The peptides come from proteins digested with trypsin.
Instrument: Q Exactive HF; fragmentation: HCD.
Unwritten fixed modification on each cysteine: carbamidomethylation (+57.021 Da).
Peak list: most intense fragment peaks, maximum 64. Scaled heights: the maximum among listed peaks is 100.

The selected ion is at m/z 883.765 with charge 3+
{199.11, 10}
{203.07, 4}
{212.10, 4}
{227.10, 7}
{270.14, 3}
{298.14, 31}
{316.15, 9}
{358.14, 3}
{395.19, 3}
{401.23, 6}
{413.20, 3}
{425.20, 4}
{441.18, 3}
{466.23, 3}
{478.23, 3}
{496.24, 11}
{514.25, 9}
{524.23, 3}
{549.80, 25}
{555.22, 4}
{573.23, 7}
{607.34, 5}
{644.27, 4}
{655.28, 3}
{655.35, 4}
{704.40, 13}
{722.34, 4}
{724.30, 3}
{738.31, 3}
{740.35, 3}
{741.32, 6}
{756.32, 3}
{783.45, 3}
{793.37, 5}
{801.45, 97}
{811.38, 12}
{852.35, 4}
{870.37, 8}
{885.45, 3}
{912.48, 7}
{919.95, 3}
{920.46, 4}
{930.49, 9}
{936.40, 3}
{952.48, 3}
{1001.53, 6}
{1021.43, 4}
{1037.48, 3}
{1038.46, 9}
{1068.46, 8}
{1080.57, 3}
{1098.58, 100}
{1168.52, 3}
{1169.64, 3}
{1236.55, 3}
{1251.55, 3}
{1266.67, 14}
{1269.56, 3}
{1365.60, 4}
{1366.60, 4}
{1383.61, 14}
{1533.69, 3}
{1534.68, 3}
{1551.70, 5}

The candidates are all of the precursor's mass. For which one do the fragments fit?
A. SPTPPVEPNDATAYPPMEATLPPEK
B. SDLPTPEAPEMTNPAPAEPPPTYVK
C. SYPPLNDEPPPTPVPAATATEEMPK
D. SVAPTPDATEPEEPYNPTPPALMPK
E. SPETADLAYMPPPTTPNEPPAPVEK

B fits best.

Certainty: very high, 99%
Assignments:
607.34,y5+
704.40,y6+
801.45,y7+
401.23,y7++
930.49,y8+
1001.53,y9+
1098.58,y10+
549.80,y10++
1266.67,y12+
919.95,y17++
203.07,b2+
316.15,b3+
413.20,b4+
514.25,b5+
740.35,b7+
811.38,b8+
1037.48,b10+
1168.52,b11+
1269.56,b12+
1383.61,b13+
1551.70,b15+
912.48,y8-H2O+
1080.57,y10-H2O+
298.14,b3-H2O+
395.19,b4-H2O+
496.24,b5-H2O+
722.34,b7-H2O+
793.37,b8-H2O+
1251.55,b12-H2O+
1365.60,b13-H2O+
1533.69,b15-H2O+
1534.68,b15-NH3+
199.11,internal PT
212.10,internal NP
227.10,internal PE
358.14,internal PEM
425.20,internal PTPE
466.23,internal PAPAE
524.23,internal PEAPE
573.23,internal PEMTN
655.28,internal PEAPEM
655.35,internal PPPTYV
920.46,y17++ 13C
1366.60,b13-H2O+ 13C